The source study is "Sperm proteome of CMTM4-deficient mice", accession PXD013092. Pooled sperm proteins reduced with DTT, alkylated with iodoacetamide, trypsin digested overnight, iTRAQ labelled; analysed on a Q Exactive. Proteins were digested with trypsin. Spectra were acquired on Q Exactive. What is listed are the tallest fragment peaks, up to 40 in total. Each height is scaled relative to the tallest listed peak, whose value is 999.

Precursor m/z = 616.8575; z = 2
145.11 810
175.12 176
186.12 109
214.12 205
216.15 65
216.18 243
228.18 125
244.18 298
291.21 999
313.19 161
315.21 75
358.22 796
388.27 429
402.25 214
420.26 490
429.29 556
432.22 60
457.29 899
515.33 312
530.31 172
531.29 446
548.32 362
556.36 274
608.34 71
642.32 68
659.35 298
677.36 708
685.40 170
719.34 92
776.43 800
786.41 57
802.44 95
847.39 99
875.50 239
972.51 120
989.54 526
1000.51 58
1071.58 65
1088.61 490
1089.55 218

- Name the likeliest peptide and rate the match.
  #1 [iTRAQ4plex]-VNVVEQEK[iTRAQ4plex] | confident

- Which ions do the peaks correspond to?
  [(145.11, "intact tag"), (186.12, "internal-NV-CO"), (214.12, "internal-NV"), (216.18, "a(1)+"), (244.18, "b(1)+"), (291.21, "y(1)+"), (313.19, "internal-NVV"), (358.22, "b(2)+"), (402.25, "y(2)-H2O+"), (420.26, "y(2)+"), (429.29, "a(3)+"), (457.29, "b(3)+"), (530.31, "y(3)-H2O+"), (531.29, "y(3)-NH3+"), (548.32, "y(3)+"), (556.36, "b(4)+"), (608.34, "precursor-NH3++"), (659.35, "y(4)-H2O+"), (677.36, "y(4)+"), (685.40, "b(5)+"), (776.43, "y(5)+"), (875.50, "y(6)+"), (972.51, "y(7)-NH3+"), (989.54, "y(7)+")]